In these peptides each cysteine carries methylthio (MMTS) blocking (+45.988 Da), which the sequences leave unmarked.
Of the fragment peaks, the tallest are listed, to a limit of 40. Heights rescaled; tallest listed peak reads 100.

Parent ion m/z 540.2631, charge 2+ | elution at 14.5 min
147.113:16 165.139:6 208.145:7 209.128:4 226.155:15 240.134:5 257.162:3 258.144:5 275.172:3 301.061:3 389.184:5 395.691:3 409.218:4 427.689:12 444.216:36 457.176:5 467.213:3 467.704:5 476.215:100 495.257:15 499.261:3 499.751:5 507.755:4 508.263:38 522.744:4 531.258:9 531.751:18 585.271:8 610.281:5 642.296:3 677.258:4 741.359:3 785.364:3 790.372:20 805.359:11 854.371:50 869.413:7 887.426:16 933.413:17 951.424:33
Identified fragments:
147.113 y(1)
208.145 b(2)-H2O
209.128 b(2)-NH3
226.155 b(2)
257.162 y(2)-H2O
258.144 y(2)-NH3
275.172 y(2)
395.691 y(7)-CH4SO++
427.689 y(7)++
444.216 y(8)-CH4SO++
457.176 PPM[Oxidation]N[Deamidated] internal
467.213 b(8)++
467.704 y(8)-NH3++
476.215 y(8)++
495.257 y(4)
508.263 parent-CH4SO++
531.258 parent-H2O++
531.751 parent-NH3++
585.271 b(5)
610.281 y(5)
642.296 b(6)
677.258 PPM[Oxidation]N[Deamidated]GY internal
741.359 b(7)-CH4SO
790.372 y(7)-CH4SO
805.359 b(7)
854.371 y(7)
869.413 b(8)-CH4SO
887.426 y(8)-CH4SO
933.413 b(8)
951.424 y(8)
Match: KPPM[Oxidation]N[Deamidated]GYQK
How sure: 0.95
Molecular formula: C47H74N12O15S; Calculated mass: 1078.5117 Da; Precursor error: -0.1 ppm; Backbone bonds with an ion: 7 of 8; Protein match: Nucleolar transcription factor 1 (Ubtf, P25976); Position in protein: 569-577; Species: Mus musculus

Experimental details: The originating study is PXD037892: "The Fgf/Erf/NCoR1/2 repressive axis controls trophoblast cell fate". Species: Mus musculus. Experimental condition: strain: TSGFP trophoblast stem cell line; material: trophoblast stem cells; genotype: Tbl1x-3xFlag overexpression; treatment: PD0325901; dose: 3 µM; extract: anti-FLAG co-immunoprecipitation of nuclear extract, on-bead digest; method: Orbitrap Fusion Lumos. Proteins were cut into peptides with trypsin. Fragmentation: HCD.